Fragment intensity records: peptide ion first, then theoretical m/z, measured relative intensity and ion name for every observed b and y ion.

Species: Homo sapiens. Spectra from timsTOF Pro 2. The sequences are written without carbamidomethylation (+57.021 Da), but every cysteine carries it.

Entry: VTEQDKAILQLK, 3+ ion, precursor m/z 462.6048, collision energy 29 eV
  388.255 / 78 y3
  501.340 / 100 y4
  528.824 / 70 y9^2
  593.346 / 74 y10^2
  614.424 / 49 y5
  643.869 / 63 y11^2
  685.461 / 82 y6
  813.556 / 43 y7
  1056.641 / 8 y9

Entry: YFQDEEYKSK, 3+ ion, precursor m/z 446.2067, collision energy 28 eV
  234.145 / 37 y2
  311.139 / 54 b2
  362.240 / 33 y3
  449.711 / 47 y7^2
  513.741 / 57 y8^2
  525.303 / 55 y4
  554.225 / 24 b4
  587.275 / 100 y9^2
  654.346 / 54 y5
  783.388 / 39 y6
  898.415 / 61 y7
  1026.474 / 20 y8

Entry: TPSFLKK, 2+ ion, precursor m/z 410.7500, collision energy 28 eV
  275.208 / 36 y2
  388.292 / 28 y3
  433.208 / 24 b4
  535.360 / 35 y4
  622.392 / 100 y5
  674.387 / 38 b6
  719.445 / 48 y6

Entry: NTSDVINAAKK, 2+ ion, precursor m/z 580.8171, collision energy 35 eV
  275.208 / 37 y2
  417.282 / 43 y4
  517.225 / 34 b5
  531.325 / 100 y5
  644.409 / 24 y6
  743.477 / 36 y7
  815.389 / 44 b8
  858.504 / 44 y8
  945.536 / 44 y9
  1046.584 / 12 y10

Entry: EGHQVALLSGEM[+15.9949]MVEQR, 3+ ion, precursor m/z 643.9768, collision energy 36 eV
  303.178 / 26 y2
  324.130 / 48 b3
  405.186 / 49 y6^2
  424.735 / 49 b8^2
  432.220 / 54 y3
  452.189 / 100 b4
  498.218 / 46 y8^2
  531.289 / 99 y4
  551.257 / 36 b5
  561.283 / 46 b11^2
  598.276 / 56 y10^2
  622.294 / 89 b6
  634.801 / 39 b12^2
  662.329 / 83 y5
  735.378 / 86 b7
  809.364 / 53 y6
  848.462 / 29 b8
  872.429 / 25 y15^2
  935.495 / 13 b9
  938.407 / 5 y7
  992.516 / 46 b10
  995.428 / 32 y8
  1082.460 / 40 y9
  1121.559 / 20 b11
  1195.545 / 26 y10

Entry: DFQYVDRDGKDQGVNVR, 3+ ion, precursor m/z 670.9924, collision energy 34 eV
  391.161 / 14 b3
  394.206 / 35 y7^2
  486.765 / 30 y9^2
  544.320 / 13 y5
  554.225 / 16 b4
  622.329 / 25 y11^2
  670.299 / 37 b11^2
  672.379 / 20 y6
  679.842 / 25 y12^2
  729.376 / 100 y13^2
  734.329 / 18 b12^2
  768.320 / 21 b6
  787.406 / 20 y7
  810.908 / 60 y14^2
  869.395 / 31 b15^2
  874.937 / 19 y15^2
  915.501 / 14 y8
  924.421 / 12 b7
  972.522 / 15 y9
  1039.448 / 15 b8
  1087.549 / 16 y10
  1096.469 / 15 b9
  1339.591 / 12 b11

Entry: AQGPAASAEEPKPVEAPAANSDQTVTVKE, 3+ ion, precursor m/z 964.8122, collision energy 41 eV
  276.155 / 58 y2
  375.224 / 43 y3
  425.214 / 48 b5
  476.271 / 66 y4
  496.251 / 40 b6
  569.280 / 6 b12^2
  575.340 / 37 y5
  583.283 / 38 b7
  654.321 / 60 b8
  676.388 / 44 y6
  680.341 / 60 y13^2
  715.860 / 100 y14^2
  731.862 / 50 b15^2
  767.381 / 74 b16^2
  780.381 / 42 y15^2
  783.363 / 27 b9
  878.442 / 67 y17^2
  886.944 / 83 b19^2
  912.406 / 33 b10
  919.473 / 61 y8
  991.015 / 38 y19^2
  1006.505 / 35 y9
  1044.995 / 73 b22^2
  1055.537 / 55 y20^2
  1109.025 / 45 b23^2
  1120.058 / 48 y21^2
  1120.548 / 37 y10
  1155.577 / 77 y22^2
  1159.548 / 35 b24^2
  1191.585 / 34 y11
  1199.093 / 57 y23^2
  1209.083 / 59 b25^2
  1234.606 / 59 b13
  1259.606 / 36 b26^2
  1309.141 / 58 b27^2
  1347.167 / 63 y27^2
  1359.675 / 50 y13
  1373.188 / 35 b28^2
  1533.754 / 24 b16

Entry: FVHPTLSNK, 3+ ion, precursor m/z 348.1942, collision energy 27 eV
  261.156 / 57 y2
  348.188 / 47 y3
  348.197 / 67 b6^2
  384.203 / 100 b3
  461.272 / 60 y4
  659.372 / 69 y6

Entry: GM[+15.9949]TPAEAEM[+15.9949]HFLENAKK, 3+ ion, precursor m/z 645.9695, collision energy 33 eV
  205.064 / 75 b2
  306.112 / 30 b3
  493.775 / 49 y8^2
  589.330 / 67 y5
  667.332 / 83 y11^2
  674.289 / 44 b12^2
  702.414 / 46 y6
  731.853 / 61 y12^2
  767.372 / 73 y13^2
  815.898 / 100 y14^2
  849.483 / 42 y7
  866.422 / 21 y15^2
  986.542 / 40 y8
  1262.620 / 49 y10

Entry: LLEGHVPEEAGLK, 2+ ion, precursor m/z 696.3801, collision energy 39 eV
  317.218 / 65 y3
  356.218 / 83 b3
  388.255 / 66 y4
  517.298 / 52 y5
  550.298 / 60 b5
  646.341 / 83 y6
  649.367 / 100 b6
  743.393 / 67 y7
  746.420 / 88 b7
  842.462 / 48 y8
  875.462 / 48 b8
  979.521 / 65 y9
  1004.505 / 12 b9
  1036.542 / 93 y10
  1075.542 / 32 b10
  1132.563 / 50 b11
  1165.585 / 33 y11

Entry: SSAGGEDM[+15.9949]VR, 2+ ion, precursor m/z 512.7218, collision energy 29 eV
  421.223 / 80 y3
  665.292 / 23 y5
  722.314 / 10 y6
  779.335 / 50 y7
  850.372 / 100 y8